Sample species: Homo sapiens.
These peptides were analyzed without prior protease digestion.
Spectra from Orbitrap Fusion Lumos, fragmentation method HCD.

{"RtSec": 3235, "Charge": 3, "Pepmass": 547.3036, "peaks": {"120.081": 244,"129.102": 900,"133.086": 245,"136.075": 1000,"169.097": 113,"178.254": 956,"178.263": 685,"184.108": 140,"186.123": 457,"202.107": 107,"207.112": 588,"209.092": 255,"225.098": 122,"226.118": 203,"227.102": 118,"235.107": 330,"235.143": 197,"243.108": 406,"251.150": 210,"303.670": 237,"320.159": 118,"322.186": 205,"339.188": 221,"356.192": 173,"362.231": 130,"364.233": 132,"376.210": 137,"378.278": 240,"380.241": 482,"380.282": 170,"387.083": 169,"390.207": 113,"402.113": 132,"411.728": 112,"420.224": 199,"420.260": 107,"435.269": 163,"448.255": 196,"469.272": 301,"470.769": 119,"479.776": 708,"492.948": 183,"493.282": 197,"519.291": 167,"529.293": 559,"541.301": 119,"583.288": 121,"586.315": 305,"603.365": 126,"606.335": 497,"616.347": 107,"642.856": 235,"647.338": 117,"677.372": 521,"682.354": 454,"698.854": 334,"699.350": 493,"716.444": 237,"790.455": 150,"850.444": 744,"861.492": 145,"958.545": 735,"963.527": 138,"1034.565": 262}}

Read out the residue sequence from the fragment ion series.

Since the precursor at m/z 547.3036 has charge 3+, its neutral mass is 1638.889 Da.

y-ion series, C-terminus onward, starting at 19.018 (water plus a proton):
y2 243.108: +224.090 = a gap that may be H + S (this step gives no order)
y3 356.192: +113.084 = L/I
y4 469.272: +113.080 = L/I
y5 606.335: +137.063 = H
y6 677.372: +71.037 = A
y7 790.455: +113.083 = L/I
y8 861.492: +71.037 = A
y9 958.545: +97.053 = P
What remains between the final y ion and the whole peptide (MH+)? 681.35 = an unassigned stretch

Starting from a proton (1.007), the b series reads from the N-terminus:
b2 235.107: +234.100 = a gap that may be A + Y, or F + S, or H + P (this step gives no order)
b4 420.224: +185.117 = a gap that may be G + K (this step gives no order)
b5 583.288: +163.064 = Y
b6 682.354: +99.066 = V
b8 850.444: +168.090 = a gap that may be A + P (this step gives no order)
b9 963.527: +113.083 = L/I
b10 1034.565: +71.038 = A

So far the sequence reads [234.100][185.117]YVPALAHLL[224.090], with masses in place of the unread parts. L is written for L/I.

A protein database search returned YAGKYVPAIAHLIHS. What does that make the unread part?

YA weighs 234.100, for the gap of 234.100.
GK weighs 185.116, for the gap of 185.117.
HS weighs 224.091, for the gap of 224.090.
Total: 1638.888 Da calculated, 1638.889 Da from the precursor.

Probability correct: 99%
Fragment annotation: {"imm(Y)": 136.075, "int. PA": 169.097, "int. GK": 186.123, "a2": 207.112, "y2-H2O": 225.098, "b2": 235.107, "y4++": 235.143, "y2": 243.108, "int. HL": 251.150, "y5++": 303.670, "int. IAH": 322.186, "y6++": 339.188, "y3": 356.192, "int. HLI": 364.233, "b7++": 390.207, "b4": 420.224, "int. IAHL": 435.269, "int. GKYV": 448.255, "y4": 469.272, "y9-H2O++": 470.769, "y9++": 479.776, "y14+++": 492.948, "y14+++ isotope": 493.282, "precursor-H2O+++": 541.301, "b5": 583.288, "b11++": 586.315, "y5": 606.335, "b12++": 642.856, "y6": 677.372, "b6": 682.354, "y7": 790.455, "b8": 850.444, "y8": 861.492, "y9": 958.545, "b9": 963.527, "b10": 1034.565}